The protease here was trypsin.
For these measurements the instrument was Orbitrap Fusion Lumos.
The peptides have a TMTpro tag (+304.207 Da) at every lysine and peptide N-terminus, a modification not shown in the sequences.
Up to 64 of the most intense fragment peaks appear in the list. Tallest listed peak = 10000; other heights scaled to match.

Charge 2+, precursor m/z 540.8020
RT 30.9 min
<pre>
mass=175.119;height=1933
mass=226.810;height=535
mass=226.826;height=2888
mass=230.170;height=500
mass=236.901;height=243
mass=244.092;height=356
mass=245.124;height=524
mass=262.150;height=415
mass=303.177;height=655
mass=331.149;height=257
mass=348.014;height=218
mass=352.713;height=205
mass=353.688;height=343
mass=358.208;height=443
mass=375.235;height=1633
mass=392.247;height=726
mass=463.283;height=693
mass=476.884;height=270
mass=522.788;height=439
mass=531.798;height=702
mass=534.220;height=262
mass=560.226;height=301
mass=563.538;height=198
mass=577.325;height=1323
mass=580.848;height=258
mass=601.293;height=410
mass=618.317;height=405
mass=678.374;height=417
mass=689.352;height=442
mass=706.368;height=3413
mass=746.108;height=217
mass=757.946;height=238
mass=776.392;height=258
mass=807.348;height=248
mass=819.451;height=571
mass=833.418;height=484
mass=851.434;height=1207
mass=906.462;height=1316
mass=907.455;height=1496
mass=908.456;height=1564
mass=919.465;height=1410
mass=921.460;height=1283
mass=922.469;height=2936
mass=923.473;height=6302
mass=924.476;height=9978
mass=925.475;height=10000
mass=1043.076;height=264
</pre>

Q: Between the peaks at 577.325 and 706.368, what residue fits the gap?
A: The step is 129.043; glutamate (E) has residue mass 129.043 and matches it.

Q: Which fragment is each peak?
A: y1 +R (175.119), y2 +S (262.150), y3 +L (375.235), y5 +NE (618.317), y6 +A (689.352), b1 +S (392.247), b2 +A (463.283), b3 +N (577.325), b4 +E (706.368), b5 +L (819.451), y2-NH3 (245.124), y3-NH3 (358.208), y5-NH3 (601.293), a4 (678.374), prec-H2O++ (531.798)

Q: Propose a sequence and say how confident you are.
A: SANELSR
Est. probability: 99%

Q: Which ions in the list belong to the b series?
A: b1, b2, b3, b4 and b5.

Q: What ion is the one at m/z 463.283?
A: m/z 463.283: b2, the first 2 residues (SA), charge 1+.